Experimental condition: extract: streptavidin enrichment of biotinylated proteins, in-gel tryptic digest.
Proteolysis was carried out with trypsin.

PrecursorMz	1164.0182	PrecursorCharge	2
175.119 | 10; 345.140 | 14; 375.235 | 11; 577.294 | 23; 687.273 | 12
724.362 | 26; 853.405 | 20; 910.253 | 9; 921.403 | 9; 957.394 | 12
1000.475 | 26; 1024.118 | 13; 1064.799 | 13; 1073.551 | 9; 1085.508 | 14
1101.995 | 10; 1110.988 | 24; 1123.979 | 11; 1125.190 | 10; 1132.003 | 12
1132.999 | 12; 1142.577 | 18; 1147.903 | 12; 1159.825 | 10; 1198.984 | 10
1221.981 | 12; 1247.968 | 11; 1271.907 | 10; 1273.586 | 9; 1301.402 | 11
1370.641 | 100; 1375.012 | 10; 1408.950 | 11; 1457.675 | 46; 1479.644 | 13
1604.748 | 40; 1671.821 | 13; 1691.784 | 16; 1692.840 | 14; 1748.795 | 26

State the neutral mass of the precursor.
Neutral mass: 2326.022 Da; formula: (m/z − 1.00728) × 2.

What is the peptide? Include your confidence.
{"DAGTFSGSFSPLC(+57.02)FEFSDSLR": 0.99}

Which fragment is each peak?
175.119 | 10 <y1>; 345.140 | 14 <b4>; 375.235 | 11 <y3>; 577.294 | 23 <y5>; 687.273 | 12 <unassigned>
724.362 | 26 <y6>; 853.405 | 20 <y7>; 910.253 | 9 <unassigned>; 921.403 | 9 <unassigned>; 957.394 | 12 <b10>
1000.475 | 26 <y8>; 1024.118 | 13 <unassigned>; 1064.799 | 13 <unassigned>; 1073.551 | 9 <unassigned>; 1085.508 | 14 <unassigned>
1101.995 | 10 <unassigned>; 1110.988 | 24 <unassigned>; 1123.979 | 11 <unassigned>; 1125.190 | 10 <unassigned>; 1132.003 | 12 <unassigned>
1132.999 | 12 <unassigned>; 1142.577 | 18 <unassigned>; 1147.903 | 12 <unassigned>; 1159.825 | 10 <unassigned>; 1198.984 | 10 <unassigned>
1221.981 | 12 <unassigned>; 1247.968 | 11 <unassigned>; 1271.907 | 10 <unassigned>; 1273.586 | 9 <y10>; 1301.402 | 11 <unassigned>
1370.641 | 100 <y11>; 1375.012 | 10 <unassigned>; 1408.950 | 11 <unassigned>; 1457.675 | 46 <y12>; 1479.644 | 13 <unassigned>
1604.748 | 40 <y13>; 1671.821 | 13 <unassigned>; 1691.784 | 16 <y14>; 1692.840 | 14 <unassigned>; 1748.795 | 26 <y15>

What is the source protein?
Pyrophosphate--fructose 6-phosphate 1-phosphotransferase (PFKII, A0A125YKV6), residues 1045 to 1065.

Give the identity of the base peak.
What appears at m/z 1370.641 is y11, namely the last 11 residues (PLCFEFSDSLR), charge 1+.